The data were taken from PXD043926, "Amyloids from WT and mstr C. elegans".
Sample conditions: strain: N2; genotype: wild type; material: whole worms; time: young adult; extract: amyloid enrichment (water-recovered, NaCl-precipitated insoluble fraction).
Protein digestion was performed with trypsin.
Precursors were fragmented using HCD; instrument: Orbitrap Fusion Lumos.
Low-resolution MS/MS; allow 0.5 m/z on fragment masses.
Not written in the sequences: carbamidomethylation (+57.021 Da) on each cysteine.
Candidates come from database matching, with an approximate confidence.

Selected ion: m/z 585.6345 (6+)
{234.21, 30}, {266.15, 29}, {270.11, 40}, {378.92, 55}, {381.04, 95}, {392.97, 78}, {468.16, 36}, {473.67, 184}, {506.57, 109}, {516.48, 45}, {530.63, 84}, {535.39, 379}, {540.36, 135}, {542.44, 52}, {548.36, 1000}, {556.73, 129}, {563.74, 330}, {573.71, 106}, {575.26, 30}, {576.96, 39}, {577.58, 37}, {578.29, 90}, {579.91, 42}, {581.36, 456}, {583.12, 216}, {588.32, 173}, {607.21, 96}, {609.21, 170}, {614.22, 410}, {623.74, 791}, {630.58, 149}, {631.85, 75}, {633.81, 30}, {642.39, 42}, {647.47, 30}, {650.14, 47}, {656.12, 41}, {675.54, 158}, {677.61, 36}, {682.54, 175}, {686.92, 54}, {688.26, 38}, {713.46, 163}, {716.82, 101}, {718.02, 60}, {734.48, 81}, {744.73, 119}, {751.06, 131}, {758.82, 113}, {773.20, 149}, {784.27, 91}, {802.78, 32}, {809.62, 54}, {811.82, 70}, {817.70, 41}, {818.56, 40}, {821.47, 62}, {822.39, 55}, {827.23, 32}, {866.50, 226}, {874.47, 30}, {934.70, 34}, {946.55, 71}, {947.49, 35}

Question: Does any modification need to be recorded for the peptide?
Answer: The answer is no.

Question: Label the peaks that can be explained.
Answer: 234.21 y2 +SK, 381.04 y6^2, 473.67 y8^2 +GE, 530.63 y9^2 +I, 630.58 y11^2 +VT, 773.20 y14^2 +GDL, 821.47 y15^2 +P, 266.15 b2 +HK, 647.47 b6, 934.70 b16^2, 623.74 b16^3, 751.06 b20^3, 548.36 y15^3 or a5

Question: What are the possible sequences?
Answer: HKNVPAHCSPAFRDIHPGDLVTIGECRPLSK 99%